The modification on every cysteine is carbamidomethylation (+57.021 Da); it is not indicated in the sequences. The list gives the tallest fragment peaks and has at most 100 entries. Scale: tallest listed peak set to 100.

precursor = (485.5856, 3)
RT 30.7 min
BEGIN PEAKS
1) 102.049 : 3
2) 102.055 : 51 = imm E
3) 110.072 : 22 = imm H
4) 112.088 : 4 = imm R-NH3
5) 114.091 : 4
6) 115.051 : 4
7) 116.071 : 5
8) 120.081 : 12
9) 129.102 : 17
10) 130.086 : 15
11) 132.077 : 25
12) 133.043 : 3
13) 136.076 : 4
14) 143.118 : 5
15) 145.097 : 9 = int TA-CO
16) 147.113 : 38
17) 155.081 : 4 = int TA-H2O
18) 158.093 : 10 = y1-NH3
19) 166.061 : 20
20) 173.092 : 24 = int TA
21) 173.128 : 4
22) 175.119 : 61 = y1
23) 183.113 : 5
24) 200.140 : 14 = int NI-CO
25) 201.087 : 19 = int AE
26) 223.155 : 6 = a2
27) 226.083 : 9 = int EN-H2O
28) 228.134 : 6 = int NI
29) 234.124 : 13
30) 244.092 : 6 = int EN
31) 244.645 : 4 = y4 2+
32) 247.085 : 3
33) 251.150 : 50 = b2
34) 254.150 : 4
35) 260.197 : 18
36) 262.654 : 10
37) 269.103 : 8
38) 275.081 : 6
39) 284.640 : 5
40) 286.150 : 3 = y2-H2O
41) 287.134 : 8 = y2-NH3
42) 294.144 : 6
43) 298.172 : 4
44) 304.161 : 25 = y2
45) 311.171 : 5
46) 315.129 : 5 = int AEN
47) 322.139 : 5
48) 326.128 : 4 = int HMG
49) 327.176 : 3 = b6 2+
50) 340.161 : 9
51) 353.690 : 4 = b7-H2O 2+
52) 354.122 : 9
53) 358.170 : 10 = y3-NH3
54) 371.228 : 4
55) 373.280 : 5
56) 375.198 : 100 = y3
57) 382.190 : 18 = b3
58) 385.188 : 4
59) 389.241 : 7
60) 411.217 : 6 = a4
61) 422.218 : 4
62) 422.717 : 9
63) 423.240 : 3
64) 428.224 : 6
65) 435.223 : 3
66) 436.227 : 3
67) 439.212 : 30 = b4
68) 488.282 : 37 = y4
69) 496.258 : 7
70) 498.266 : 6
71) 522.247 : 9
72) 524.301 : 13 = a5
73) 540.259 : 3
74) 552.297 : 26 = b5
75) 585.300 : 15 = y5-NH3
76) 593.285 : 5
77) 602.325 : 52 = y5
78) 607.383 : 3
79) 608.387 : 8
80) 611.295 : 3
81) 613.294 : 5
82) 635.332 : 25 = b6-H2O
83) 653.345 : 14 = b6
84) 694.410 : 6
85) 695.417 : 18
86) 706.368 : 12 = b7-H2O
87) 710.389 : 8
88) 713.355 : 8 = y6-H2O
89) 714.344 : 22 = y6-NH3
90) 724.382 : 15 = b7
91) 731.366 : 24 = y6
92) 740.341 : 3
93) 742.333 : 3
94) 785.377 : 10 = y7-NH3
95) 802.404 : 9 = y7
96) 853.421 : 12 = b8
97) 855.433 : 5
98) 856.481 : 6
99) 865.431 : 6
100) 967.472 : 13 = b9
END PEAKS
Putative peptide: IHMGITAENIAER - firm, 99%
Modified residues: none; Molecular formula: C61H103N19O20S; Share of listed intensity explained: 66%; Peptide ends: one end was not made by the enzyme

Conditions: The proteins had been digested by trypsin. Data were collected with HCD fragmentation on Q Exactive HF.